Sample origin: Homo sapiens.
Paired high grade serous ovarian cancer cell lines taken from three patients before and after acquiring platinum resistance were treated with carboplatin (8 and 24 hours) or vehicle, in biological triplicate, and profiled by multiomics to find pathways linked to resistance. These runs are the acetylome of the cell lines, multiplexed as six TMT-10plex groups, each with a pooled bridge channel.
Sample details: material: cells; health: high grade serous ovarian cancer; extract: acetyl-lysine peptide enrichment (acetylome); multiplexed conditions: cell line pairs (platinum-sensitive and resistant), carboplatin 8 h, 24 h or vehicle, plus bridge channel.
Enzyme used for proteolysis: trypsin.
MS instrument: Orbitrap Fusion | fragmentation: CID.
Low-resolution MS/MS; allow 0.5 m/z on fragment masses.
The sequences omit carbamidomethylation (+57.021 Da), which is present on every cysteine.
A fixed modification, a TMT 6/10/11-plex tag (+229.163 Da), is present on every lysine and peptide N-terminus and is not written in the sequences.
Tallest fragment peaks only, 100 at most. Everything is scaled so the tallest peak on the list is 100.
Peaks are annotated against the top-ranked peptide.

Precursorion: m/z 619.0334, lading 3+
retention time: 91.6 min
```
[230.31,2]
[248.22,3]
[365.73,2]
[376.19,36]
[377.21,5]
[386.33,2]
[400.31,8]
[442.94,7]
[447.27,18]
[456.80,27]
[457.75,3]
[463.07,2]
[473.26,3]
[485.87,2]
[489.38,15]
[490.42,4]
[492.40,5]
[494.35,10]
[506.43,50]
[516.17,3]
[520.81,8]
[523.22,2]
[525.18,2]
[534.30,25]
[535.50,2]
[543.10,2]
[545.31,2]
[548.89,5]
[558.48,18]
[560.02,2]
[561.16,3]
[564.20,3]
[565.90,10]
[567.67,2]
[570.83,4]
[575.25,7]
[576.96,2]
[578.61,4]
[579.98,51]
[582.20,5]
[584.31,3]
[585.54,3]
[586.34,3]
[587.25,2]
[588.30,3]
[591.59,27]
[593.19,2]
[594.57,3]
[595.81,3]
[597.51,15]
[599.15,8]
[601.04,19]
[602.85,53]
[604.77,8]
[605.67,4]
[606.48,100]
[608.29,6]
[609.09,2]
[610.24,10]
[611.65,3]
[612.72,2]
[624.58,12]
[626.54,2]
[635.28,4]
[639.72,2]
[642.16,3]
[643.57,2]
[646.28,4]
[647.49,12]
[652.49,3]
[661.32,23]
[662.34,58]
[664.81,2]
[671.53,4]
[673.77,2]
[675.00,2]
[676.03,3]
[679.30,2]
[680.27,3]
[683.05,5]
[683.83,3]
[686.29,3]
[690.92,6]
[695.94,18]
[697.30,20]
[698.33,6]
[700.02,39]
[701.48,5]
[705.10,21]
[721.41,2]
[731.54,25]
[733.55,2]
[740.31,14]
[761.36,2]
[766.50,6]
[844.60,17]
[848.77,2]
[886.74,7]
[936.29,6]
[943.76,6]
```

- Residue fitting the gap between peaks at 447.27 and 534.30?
  A gap of 87.03 fits serine (S), residue mass 87.03.

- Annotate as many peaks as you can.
  376.19 y1; 447.27 y2; 534.30 y3; 697.30 y4; 610.24 y8++; 456.80 b6++; 506.43 b7++; 579.98 b8++; 661.32 b9++; 705.10 b10++; 740.31 b11++; 695.94 b10-H2O++; 731.54 b11-H2O++; 377.21 y1 iso1; 535.50 y3 iso1; 698.33 y4 iso1

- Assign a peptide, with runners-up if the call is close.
  LVHGYIVFYSAK
Confidence: confident
Alternative assignments: none

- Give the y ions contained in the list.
  y1, y2, y3, y4 and y8.

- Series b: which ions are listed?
  b6, b7, b8, b9, b10 and b11.

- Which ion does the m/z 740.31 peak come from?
  The identity of the m/z 740.31 peak is b11++: the first 11 residues (LVHGYIVFYSA), charge 2+.